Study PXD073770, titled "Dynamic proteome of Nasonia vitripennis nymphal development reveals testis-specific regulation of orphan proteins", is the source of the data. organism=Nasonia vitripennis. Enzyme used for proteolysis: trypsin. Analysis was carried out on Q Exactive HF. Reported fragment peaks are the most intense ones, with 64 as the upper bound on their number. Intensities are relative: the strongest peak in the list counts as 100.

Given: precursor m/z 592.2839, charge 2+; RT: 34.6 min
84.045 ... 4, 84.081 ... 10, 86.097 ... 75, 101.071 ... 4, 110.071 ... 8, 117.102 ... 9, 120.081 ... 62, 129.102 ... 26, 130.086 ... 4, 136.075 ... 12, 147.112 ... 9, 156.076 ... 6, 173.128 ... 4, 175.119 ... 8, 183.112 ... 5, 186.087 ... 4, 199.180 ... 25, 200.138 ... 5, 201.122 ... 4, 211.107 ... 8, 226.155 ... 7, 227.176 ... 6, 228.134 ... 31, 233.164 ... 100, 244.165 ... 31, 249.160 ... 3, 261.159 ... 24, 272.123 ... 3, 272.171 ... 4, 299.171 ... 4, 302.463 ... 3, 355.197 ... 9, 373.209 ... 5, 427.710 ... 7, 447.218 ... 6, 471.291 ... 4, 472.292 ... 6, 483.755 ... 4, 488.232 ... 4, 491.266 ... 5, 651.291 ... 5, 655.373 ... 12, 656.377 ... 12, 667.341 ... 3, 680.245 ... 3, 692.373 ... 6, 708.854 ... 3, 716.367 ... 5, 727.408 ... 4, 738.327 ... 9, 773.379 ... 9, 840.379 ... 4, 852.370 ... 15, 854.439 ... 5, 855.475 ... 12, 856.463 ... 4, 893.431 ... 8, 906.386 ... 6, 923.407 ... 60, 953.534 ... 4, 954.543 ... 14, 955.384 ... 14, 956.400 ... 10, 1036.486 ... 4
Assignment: FIANSYDEPK
Conf.: 0.99
Mods: none
Theoretical neutral mass: 1182.5557 Da
Precursor error: -2.1 ppm
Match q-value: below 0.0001
Protein: Heat shock protein 75 kDa, mitochondrial (A0A7M7Q761)
Protein positions: 322-331
Species: Nasonia vitripennis
Observed mass: 1182.553 Da
Ion assignments: 147.112: y1+, 244.165: y2+, 373.209: y3+, 488.232: y4+, 651.291: y5+, 738.327: y6+, 852.370: y7+, 923.407: y8+, 1036.486: y9+, 261.159: b2+, 129.102: y1-H2O+, 130.086: y1-NH3+, 226.155: y2-H2O+, 355.197: y3-H2O+, 906.386: y8-NH3+, 233.164: a2+, 186.087: internal-AN, 299.171: internal-IAN, 84.045: imm(E-H2O), 84.081: imm(K-NH3), 86.097: imm(L/I), 120.081: imm(F), 136.075: imm(Y)